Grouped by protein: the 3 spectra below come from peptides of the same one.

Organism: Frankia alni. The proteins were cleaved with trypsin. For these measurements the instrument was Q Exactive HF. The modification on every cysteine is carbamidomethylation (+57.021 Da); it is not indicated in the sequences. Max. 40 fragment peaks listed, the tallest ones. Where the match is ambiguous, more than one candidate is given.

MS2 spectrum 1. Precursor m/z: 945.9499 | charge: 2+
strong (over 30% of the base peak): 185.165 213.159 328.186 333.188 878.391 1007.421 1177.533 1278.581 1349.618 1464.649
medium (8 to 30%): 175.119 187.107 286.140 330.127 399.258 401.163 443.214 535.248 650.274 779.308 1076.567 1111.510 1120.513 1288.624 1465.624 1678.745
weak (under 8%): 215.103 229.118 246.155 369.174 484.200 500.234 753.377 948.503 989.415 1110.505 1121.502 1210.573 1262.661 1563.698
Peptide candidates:
  VIDVDATGIEVEDSDGTR (prob. 99%)
Assigned peaks: 175.12 -> y1; 333.19 -> y3; 535.25 -> y5; 650.27 -> y6; 878.39 -> y8; 1007.42 -> y9; 1120.51 -> y10; 1177.53 -> y11; 1278.58 -> y12; 1349.62 -> y13; 1464.65 -> y14; 1678.75 -> y16; 213.16 -> b2; 328.19 -> b3; 989.42 -> y9-H2O; 753.38 -> b8-H2O; 185.17 -> a2; 187.11 -> internal-DV-CO; 215.10 -> internal-DV; 229.12 -> internal-ID; 286.14 -> internal-VDA; 330.13 -> internal-DVD; 401.16 -> internal-DVDA; 443.21 -> internal-IDVD

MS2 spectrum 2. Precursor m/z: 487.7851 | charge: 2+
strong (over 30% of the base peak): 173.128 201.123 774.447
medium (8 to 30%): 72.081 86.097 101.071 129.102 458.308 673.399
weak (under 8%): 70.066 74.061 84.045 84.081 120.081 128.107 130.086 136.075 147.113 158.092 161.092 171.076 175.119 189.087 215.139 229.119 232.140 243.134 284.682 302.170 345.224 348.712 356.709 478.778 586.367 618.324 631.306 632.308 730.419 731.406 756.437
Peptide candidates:
  TVTSQLLGR (prob. 99%)
Assigned peaks: 175.12 -> y1; 232.14 -> y2; 345.22 -> y3; 458.31 -> y4; 586.37 -> y5; 673.40 -> y6; 774.45 -> y7; 201.12 -> b2; 302.17 -> b3; 158.09 -> y1-NH3; 756.44 -> y7-H2O; 74.06 -> a1; 173.13 -> a2; 478.78 -> precursor-H2O++; 161.09 -> internal-TS-CO; 171.08 -> internal-TS-H2O; 189.09 -> internal-TS; 72.08 -> imm(V); 84.05 -> imm(Q-NH3); 86.10 -> imm(L/I); 101.07 -> imm(Q)

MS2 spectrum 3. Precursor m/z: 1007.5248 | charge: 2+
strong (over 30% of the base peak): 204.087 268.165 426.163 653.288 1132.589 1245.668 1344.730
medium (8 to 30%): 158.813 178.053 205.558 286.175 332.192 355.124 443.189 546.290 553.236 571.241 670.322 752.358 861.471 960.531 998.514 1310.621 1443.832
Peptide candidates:
  QENAQVVLGDVTTIDVNAK (prob. 99%)
Assigned peaks: 332.19 -> y3; 546.29 -> y5; 861.47 -> y8; 960.53 -> y9; 1132.59 -> y11; 1245.67 -> y12; 1344.73 -> y13; 1443.83 -> y14; 443.19 -> b4; 571.24 -> b5; 670.32 -> b6; 355.12 -> b3-NH3; 426.16 -> b4-NH3; 553.24 -> b5-H2O; 653.29 -> b6-NH3; 752.36 -> b7-NH3; 998.51 -> precursor-H2O++

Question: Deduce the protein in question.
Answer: NADH:ubiquinone reductase (non-electrogenic) (ndh, Q0RQ99).

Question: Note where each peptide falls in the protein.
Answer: QENAQVVLGDVTTIDVNAK (89-107), TVTSQLLGR (108-116), VIDVDATGIEVEDSDGTR (259-276).

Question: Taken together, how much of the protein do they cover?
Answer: 46 of 492 amino acid residues (9%).